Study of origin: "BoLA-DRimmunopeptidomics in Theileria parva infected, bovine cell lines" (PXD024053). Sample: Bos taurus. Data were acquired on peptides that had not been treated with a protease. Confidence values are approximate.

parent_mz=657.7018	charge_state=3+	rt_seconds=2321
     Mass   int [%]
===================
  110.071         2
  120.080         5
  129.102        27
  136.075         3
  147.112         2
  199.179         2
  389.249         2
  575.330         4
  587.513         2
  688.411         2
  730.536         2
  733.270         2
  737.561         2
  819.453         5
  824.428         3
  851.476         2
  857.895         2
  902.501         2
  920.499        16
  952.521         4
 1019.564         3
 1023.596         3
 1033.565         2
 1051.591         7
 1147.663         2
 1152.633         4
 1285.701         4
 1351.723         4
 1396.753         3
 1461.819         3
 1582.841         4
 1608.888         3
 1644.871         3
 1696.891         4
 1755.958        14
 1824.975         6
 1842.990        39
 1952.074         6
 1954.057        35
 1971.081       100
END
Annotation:
y1 147.112
y3 389.249
y4 575.330
y5 688.411
y6 819.453
y7 920.499
y8 1019.564
y9 1147.663
y12 1461.819
y13 1608.888
y14 1755.958
y15 1842.990
b7 824.428
b8 952.521
b9 1051.591
b10 1152.633
b12 1396.753
b13 1582.841
b14 1696.891
b15 1824.975
y1-H2O 129.102
a9 1023.596
p 1971.081
imm. F 120.080
Rank 1: KSFFKADKVTMLWNKK (firm, 99%)
Chemical formula: C93H147N23O22S; Calculated mass: 1970.0812 Da; Mass error: +1.2 ppm; Species: Bos taurus; Measured neutral mass: 1970.084 Da; Residues the ladder does not order: K5-D7